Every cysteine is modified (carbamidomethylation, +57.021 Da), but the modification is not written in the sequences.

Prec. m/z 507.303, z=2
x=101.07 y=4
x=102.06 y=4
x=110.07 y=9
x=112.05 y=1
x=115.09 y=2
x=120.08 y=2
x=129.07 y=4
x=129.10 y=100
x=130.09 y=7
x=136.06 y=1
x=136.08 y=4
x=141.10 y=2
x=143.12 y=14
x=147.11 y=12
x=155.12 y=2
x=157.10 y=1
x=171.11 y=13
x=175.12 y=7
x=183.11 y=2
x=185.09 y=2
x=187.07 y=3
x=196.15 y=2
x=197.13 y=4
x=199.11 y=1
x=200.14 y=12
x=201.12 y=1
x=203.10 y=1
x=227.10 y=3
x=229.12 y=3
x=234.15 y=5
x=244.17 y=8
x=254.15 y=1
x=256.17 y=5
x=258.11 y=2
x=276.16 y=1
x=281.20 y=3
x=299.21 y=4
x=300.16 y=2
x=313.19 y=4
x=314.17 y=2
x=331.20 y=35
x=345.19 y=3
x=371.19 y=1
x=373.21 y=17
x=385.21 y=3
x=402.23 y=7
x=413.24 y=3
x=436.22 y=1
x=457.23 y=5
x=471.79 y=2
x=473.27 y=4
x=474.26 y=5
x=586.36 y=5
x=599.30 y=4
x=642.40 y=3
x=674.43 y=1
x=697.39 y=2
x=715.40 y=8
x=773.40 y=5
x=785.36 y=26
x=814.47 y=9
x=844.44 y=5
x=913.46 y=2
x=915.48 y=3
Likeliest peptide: AKVELAAPSK
Estimated confidence: 99%
Chemical formula: C45H80N12O14; Calculated monoisotopic mass: 1012.5917 Da; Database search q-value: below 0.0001; Organism: Neurospora crassa; Stretches of unproven order: none
Peaks accounted for: 102.06 -> imm. E, 129.10 -> y1-H2O, 130.09 -> y1-NH3, 147.11 -> y1, 183.11 -> b2-NH3, 200.14 -> b2, 234.15 -> y2, 256.17 -> internal LAA, 281.20 -> b3-H2O, 299.21 -> b3, 313.19 -> y3-H2O, 314.17 -> y3-NH3, 331.20 -> y3, 385.21 -> y4-NH3, 402.23 -> y4, 413.24 -> internal VELA, 471.79 -> y9++, 473.27 -> y5, 586.36 -> y6, 697.39 -> y7-H2O, 715.40 -> y7, 814.47 -> y8

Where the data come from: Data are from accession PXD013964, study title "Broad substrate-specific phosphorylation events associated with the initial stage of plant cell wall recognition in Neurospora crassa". Sample source (organism): Neurospora crassa. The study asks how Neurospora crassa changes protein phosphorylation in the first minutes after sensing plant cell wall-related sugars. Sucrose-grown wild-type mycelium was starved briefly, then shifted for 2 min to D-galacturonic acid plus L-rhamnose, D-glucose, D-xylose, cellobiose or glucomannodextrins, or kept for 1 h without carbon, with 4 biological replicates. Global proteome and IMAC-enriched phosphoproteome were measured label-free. The sample: strain: FGSC 2489; genotype: wild type; medium: Vogel's salts, pre-grown on 2% sucrose; treatment: cellobiose; dose: 0.5%; time: 2 minute. Cleaved with trypsin. MS instrument: Q Exactive.